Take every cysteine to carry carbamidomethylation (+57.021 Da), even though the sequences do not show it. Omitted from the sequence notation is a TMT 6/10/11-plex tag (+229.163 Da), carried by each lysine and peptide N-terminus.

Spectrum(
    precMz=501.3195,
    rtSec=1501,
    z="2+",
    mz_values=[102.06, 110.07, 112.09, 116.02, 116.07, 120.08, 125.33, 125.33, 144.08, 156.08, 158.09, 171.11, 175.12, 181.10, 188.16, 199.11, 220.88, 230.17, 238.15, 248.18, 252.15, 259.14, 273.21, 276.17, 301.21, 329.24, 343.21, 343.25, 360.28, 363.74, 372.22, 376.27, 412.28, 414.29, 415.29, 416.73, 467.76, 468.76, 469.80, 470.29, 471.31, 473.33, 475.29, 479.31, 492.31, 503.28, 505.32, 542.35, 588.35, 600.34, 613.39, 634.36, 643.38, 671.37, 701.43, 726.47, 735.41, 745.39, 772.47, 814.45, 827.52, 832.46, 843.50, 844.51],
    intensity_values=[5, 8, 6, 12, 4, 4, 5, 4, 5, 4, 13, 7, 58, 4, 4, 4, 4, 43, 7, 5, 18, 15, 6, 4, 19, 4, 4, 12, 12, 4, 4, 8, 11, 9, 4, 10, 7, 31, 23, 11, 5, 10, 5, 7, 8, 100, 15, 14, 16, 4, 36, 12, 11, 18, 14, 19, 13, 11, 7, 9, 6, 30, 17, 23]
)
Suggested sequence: AIGAALTR
Match confidence: 0.99
Modified residues: only the fixed ones
Monoisotopic mass: 1000.6232 Da
Precursor error: +1.2 ppm
Cleavages seen: 7 of 7
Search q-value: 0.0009
Measured neutral mass: 1000.624 Da
Peptide ends: one end was not made by the enzyme
Order not fixed by the main ion series: none
Peak identities:
  175.12 y1
  276.17 y2
  588.35 y6
  701.43 y7
  301.21 b1
  414.29 b2
  471.31 b3
  542.35 b4
  613.39 b5
  726.47 b6
  827.52 b7
  158.09 y1-NH3
  259.14 y2-NH3
  372.22 y3-NH3
  273.21 a1
  492.31 p-H2O^2
  112.09 imm. R-NH3
  230.17 cleaved tag

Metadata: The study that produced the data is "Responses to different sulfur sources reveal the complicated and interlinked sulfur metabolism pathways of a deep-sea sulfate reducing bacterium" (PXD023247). Sample: Oceanidesulfovibrio marinus. Experimental condition: run type: fraction series; strain: CS1; material: cells. Digested with trypsin. MS2 spectra: HCD, acquired on Q Exactive Plus.